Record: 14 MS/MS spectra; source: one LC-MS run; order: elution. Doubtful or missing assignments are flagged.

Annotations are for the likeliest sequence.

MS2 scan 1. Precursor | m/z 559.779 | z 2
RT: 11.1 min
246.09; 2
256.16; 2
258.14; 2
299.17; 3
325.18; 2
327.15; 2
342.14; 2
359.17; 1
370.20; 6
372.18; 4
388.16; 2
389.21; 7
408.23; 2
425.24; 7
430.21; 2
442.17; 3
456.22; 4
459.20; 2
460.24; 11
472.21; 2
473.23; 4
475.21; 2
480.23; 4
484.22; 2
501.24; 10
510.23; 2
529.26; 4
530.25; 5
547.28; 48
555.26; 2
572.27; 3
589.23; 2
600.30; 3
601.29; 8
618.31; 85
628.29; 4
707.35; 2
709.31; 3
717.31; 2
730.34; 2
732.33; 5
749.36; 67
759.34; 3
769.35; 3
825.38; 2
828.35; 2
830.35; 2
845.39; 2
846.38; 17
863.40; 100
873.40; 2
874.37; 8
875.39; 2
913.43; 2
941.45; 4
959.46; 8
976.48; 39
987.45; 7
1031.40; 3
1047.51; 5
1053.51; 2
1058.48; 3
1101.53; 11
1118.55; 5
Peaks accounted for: y3 (389.21), y4 (460.24), y5 (547.28), y6 (618.31), y7 (749.36), y8 (863.40), y9 (976.48), y10 (1047.51), b3 (256.16), b4 (370.20), b5 (501.24), b8 (730.34), y2-NH3 (258.14), y3-NH3 (372.18), y5-H2O (529.26), y5-NH3 (530.25), y6-H2O (600.30), y6-NH3 (601.29), y7-NH3 (732.33), y8-H2O (845.39), y8-NH3 (846.38), y9-NH3 (959.46), y9-NH3²⁺ (480.23), b5-NH3 (484.22), b6-NH3 (555.26), precursor (1118.55), internal NM (246.09), internal ALN (299.17), internal LNM (359.17), internal ALNM (430.21)
Proposed peptide: AALNMASANQK (prob. 99%)
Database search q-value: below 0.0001
Order taken from the database: N9-K11

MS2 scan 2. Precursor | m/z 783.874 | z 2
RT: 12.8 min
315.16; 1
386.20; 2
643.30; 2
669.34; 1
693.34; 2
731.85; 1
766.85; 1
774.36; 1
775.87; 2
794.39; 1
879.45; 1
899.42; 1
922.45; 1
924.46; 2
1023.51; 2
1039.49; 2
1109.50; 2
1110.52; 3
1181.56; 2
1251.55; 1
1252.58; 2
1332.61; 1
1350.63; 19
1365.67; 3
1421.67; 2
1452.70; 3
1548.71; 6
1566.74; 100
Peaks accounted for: y7 (924.46), y8 (1039.49), y9 (1110.52), y10 (1181.56), y11 (1252.58), y12 (1365.67), y13 (1452.70), b3 (315.16), b4 (386.20), b7 (643.30), b9 (899.42), precursor (1566.74)
Proposed peptide: NSIAAADQQLQDHR (prob. 90%)
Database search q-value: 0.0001
Order taken from the database: L10-R14

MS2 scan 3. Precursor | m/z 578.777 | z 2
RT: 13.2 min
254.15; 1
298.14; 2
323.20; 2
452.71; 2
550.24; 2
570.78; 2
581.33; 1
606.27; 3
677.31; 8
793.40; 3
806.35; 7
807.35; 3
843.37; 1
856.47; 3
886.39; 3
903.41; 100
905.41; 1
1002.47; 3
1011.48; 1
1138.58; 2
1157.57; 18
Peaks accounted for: y4 (606.27), y5 (677.31), y6 (806.35), y7 (903.41), y8 (1002.47), b3 (254.15), y7-NH3 (886.39), internal PEA (298.14)
Proposed peptide: GPVPEAMYHR (prob. 99%)
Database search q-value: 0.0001
Order taken from the database: G1-P2, M7-R10

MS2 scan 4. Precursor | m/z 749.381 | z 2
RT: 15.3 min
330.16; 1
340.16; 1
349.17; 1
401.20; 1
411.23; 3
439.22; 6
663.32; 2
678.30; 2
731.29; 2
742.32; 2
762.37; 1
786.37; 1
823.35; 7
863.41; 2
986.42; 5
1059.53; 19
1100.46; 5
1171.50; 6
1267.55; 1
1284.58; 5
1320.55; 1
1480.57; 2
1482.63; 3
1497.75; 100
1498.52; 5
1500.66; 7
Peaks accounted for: y7 (762.37), y8 (863.41), y10 (1059.53), b5 (340.16), b6 (439.22), a6 (411.23), precursor (1497.75)
Proposed peptide: PGGGAVPVTGTTDVNR (prob. 90%)
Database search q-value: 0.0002
Order taken from the database: P1-A5, P7-V8, G10-R16

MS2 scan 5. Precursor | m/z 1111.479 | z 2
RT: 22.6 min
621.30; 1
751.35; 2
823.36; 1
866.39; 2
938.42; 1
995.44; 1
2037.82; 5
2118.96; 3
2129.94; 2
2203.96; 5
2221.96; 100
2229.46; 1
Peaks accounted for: y7 (751.35), y18 (2037.82), b5 (621.30), b7 (823.36), precursor (2221.96)
Proposed peptide: AIYLC[Carbamidomethyl]DSGGQYQDGTTDTTR (prob. 90%)
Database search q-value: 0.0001
Order taken from the database: A1-I2, Y3-C5, D6-S7, G8-D13, G14-R20

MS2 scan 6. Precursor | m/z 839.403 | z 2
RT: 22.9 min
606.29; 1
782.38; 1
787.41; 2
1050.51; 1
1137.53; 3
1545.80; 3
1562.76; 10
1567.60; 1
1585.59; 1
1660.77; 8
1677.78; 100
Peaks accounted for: y8 (1050.51), y9 (1137.53), y13 (1562.76)
Proposed peptide: DPNTLSNYHNFVTR (prob. 60%)

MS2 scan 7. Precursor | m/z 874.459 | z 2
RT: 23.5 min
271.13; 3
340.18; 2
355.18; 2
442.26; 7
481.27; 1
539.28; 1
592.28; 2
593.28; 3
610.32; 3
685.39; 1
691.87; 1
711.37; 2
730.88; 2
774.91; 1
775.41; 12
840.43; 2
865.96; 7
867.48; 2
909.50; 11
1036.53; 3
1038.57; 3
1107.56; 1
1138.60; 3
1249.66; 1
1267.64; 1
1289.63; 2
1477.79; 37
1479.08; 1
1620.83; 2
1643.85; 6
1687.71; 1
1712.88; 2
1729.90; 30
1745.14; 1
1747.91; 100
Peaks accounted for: y4 (442.26), y8 (909.50), y10 (1138.60), y11 (1267.64), y13 (1477.79), y14²⁺ (774.91), b3 (271.13), b5 (481.27), b6 (610.32), b7 (711.37), y13-NH3²⁺ (730.88), b6-NH3 (593.28), b12-NH3 (1289.63), precursor-NH3²⁺ (865.96), precursor (1747.91), internal PIE (340.18)
Proposed peptide: QAAPIETQPQEIPTPK (prob. 90%)
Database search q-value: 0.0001
Order taken from the database: Q1-A2, P4-I5, P9-I12, P13-K16

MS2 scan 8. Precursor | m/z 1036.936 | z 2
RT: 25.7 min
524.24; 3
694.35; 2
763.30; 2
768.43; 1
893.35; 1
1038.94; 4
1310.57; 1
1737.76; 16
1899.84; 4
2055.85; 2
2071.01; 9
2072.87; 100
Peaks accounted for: y4 (524.24), y6 (694.35), y11 (1310.57), y15 (1737.76), b7 (763.30), precursor (2072.87)
Proposed peptide: GDYPGC[Carbamidomethyl]IEAC[Carbamidomethyl]QQAVEYGR (prob. 60%)

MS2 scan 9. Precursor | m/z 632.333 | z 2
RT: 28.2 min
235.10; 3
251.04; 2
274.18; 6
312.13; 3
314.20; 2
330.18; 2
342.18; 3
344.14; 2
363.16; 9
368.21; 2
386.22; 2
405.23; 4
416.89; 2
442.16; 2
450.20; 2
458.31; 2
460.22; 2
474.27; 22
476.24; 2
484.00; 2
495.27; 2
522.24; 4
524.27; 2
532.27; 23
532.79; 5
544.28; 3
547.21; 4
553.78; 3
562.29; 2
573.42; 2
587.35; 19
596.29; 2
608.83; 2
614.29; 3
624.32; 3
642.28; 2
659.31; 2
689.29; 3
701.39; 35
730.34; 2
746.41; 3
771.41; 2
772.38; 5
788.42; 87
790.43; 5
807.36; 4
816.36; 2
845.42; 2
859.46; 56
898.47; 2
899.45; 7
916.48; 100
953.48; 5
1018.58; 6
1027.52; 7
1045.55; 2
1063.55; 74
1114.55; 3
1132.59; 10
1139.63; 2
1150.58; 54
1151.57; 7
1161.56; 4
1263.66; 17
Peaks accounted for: y2 (274.18), y4 (474.27), y5 (587.35), y6 (701.39), y7 (788.42), y8 (859.46), y9 (916.48), y10 (1063.55), y10²⁺ (532.27), y11 (1150.58), b5 (476.24), y9-H2O (898.47), y9-NH3 (899.45), y10-H2O (1045.55), b3-H2O (330.18), b7-H2O (659.31), precursor (1263.66), internal SFGA (363.16)
Proposed peptide: ISFGASNLAEVR (prob. 99%)
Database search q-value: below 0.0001
Order taken from the database: A9-E10, V11-R12

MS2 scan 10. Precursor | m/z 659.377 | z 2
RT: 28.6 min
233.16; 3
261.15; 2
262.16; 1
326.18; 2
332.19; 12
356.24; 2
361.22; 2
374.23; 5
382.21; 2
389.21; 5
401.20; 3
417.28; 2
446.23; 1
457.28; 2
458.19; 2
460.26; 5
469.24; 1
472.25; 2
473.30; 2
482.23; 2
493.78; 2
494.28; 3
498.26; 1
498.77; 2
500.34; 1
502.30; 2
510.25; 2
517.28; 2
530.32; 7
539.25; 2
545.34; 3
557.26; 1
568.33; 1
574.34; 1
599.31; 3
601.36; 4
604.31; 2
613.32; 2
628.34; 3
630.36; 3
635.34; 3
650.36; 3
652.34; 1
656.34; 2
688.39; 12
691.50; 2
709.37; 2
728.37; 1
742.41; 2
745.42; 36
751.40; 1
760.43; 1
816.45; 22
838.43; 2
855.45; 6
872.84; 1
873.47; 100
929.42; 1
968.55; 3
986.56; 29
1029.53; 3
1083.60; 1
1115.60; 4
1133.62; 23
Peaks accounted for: y4 (374.23), y5 (473.30), y6 (530.32), y7 (601.36), y8 (688.39), y9 (745.42), y10 (816.45), y11 (873.47), y12 (986.56), y12²⁺ (493.78), y13 (1133.62), b3 (332.19), b5 (502.30), b7 (630.36), y11-H2O (855.45), y12-H2O (968.55), y13-H2O (1115.60), precursor-H2O²⁺ (650.36)
Proposed peptide: AIFLGAGSAGVGVAK (prob. 99%)
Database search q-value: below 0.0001
Order taken from the database: A1-I2, G12-K15

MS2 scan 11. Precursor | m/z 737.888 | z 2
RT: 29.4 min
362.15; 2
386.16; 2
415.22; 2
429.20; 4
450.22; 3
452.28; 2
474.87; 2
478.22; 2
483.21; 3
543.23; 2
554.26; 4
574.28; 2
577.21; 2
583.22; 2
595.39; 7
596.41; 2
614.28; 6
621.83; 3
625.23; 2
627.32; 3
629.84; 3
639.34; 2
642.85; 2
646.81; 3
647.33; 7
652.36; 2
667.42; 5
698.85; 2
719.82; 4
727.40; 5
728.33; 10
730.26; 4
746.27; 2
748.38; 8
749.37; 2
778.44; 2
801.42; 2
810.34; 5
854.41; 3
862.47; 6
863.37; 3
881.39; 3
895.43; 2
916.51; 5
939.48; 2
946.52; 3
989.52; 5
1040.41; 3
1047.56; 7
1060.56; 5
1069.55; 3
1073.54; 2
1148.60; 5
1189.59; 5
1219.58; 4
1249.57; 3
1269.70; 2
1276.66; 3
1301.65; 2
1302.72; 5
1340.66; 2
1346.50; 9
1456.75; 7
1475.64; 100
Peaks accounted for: y5 (647.33), y6 (748.38), y8 (989.52), y9 (1060.56), y10 (1189.59), b4 (415.22), b7 (727.40), y11-H2O²⁺ (642.85), b9-H2O (939.48)
Proposed peptide: ATIEAQLTEIETR (prob. 90%)
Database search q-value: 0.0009
Order taken from the database: A1-I3, Q6-L7, E9-R13
Likely co-fragmented peptide: AQQTMSYAPPLLR (2+, m/z 738.39): y5 (595.39), b7 (810.34), y9 (1047.56), y10 (1148.60), b12 (1301.65)

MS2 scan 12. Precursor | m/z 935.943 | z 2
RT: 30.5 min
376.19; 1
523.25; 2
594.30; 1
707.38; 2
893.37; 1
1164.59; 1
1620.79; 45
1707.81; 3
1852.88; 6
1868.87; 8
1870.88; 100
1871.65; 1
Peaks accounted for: y4 (376.19), y5 (523.25), y6 (594.30), y7 (707.38), y12 (1164.59), y18 (1620.79), y19 (1707.81), b10 (893.37), precursor (1870.88)
Proposed peptide: YSPGGSTGGESALLAFGGSR (prob. 90%)
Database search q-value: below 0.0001
Order taken from the database: P3-G8, G9-E10, S11-L13, G17-R20

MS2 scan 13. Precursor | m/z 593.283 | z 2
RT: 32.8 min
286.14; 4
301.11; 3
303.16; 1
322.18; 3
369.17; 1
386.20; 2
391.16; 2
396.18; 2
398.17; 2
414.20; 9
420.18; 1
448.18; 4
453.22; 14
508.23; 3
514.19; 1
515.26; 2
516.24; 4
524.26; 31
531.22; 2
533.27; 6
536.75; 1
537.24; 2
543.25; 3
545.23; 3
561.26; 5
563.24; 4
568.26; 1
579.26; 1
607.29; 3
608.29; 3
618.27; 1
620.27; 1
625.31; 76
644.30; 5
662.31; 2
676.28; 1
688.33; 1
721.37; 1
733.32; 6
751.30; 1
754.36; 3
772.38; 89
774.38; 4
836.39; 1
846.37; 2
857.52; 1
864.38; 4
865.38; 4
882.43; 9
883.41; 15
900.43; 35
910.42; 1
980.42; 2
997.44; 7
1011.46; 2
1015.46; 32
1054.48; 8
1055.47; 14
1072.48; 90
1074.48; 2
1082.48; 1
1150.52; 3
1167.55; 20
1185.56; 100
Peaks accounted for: y2 (322.18), y3 (453.22), y4 (524.26), y5 (625.31), y6 (772.38), y7 (900.43), y8 (1015.46), y8²⁺ (508.23), y9 (1072.48), y9²⁺ (536.75), b3 (286.14), b4 (414.20), b5 (561.26), b6 (662.31), b8 (864.38), b9 (1011.46), y5-H2O (607.29), y5-NH3 (608.29), y6-H2O (754.36), y7-H2O (882.43), y7-NH3 (883.41), y8-H2O (997.44), y9-H2O (1054.48), y9-NH3 (1055.47), b4-H2O (396.18), b5-H2O (543.25), b6-H2O (644.30), b8-H2O (846.37), a5 (533.27), a8 (836.39), precursor (1185.56), internal GDQ (301.11), internal DQF (391.16), b8+i (865.38)
Proposed peptide: IGDQFTAMFR (prob. 99%)
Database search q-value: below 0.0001
Order taken from the database: none

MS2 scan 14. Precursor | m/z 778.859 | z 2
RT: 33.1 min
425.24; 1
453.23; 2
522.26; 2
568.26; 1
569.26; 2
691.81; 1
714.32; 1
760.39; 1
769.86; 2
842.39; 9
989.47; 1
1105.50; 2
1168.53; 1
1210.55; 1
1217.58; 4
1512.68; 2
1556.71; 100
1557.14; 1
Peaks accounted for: y8 (842.39), y9 (989.47), y11 (1217.58), b4 (453.23), b5 (568.26), b11 (1210.55), a4 (425.24), precursor-H2O²⁺ (769.86), precursor (1556.71)
Proposed peptide: [Gln->pyro-Glu]-QDLLDFGAEHTEAK (prob. 90%)
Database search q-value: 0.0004
Order taken from the database: Q1-L3, G7-T11, E12-K14

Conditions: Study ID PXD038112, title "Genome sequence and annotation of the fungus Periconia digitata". The sample analysed here came from Periconia digitata. Experimental condition: strain: Y3 (CNCM I-4278); material: mycelium. The peptides result from digestion with trypsin. The spectra were recorded on timsTOF Pro.